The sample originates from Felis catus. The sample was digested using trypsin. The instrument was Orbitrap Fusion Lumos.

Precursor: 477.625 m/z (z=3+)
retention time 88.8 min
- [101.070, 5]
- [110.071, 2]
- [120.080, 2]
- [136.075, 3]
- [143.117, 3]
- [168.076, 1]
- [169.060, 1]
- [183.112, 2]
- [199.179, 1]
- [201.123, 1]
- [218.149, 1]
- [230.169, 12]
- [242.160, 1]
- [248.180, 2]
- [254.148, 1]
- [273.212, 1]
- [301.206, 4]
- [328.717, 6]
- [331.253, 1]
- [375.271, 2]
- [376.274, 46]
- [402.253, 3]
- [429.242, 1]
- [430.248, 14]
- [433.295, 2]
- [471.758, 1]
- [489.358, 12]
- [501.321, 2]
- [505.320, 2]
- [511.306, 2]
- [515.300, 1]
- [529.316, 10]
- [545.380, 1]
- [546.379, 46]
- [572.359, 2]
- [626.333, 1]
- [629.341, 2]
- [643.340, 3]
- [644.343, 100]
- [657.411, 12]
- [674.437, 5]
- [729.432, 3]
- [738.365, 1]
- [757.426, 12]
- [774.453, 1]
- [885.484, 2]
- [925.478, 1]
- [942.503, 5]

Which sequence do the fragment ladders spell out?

Precursor: m/z 477.625; charge: 3+; neutral mass: 1429.853 Da.

The y series is read from the C-terminus and starts from water plus a proton (19.018):
y1 376.274: +357.256 = K(+229.16)
y2 489.358: +113.084 = L/I
y3 546.379: +57.021 = G
y4 674.437: +128.058 = Q
MH+ exceeds the last y ion by 756.42, corresponding to a gap, left open

b series, reading in from the N-terminus, initial value a proton (1.007):
b1 301.206: +300.199 = A with the terminal +229.16
b2 430.248: +129.042 = E
b3 529.316: +99.068 = V
b4 644.343: +115.027 = D
b5 757.426: +113.083 = L/I
b6 885.484: +128.058 = Q
b7 942.503: +57.019 = G
From the final b ion to the full peptide (MH+, water subtracted): 470.35 = tentatively K(+229.16) + L/I, order unknown

We match the spectrum to (+229.16)-AEVDLQGIK(+229.16), calculated mass 1429.855 Da. The masses do not tell L from I, so that choice is not read from the ladders.

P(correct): 99%
Labelled peaks:
644.343,b4+
546.379,y3+
376.274,y1+
430.248,b2+
757.426,b5+
657.411,y4-NH3+
489.358,y2+
230.169,cleaved tag
529.316,b3+
674.437,y4+
101.070,Imm-Q
942.503,b7+
301.206,b1+
729.432,a5+
402.253,a2+
885.484,b6+
511.306,b3-H2O+
273.212,a1+
925.478,b7-NH3+
626.333,b4-H2O+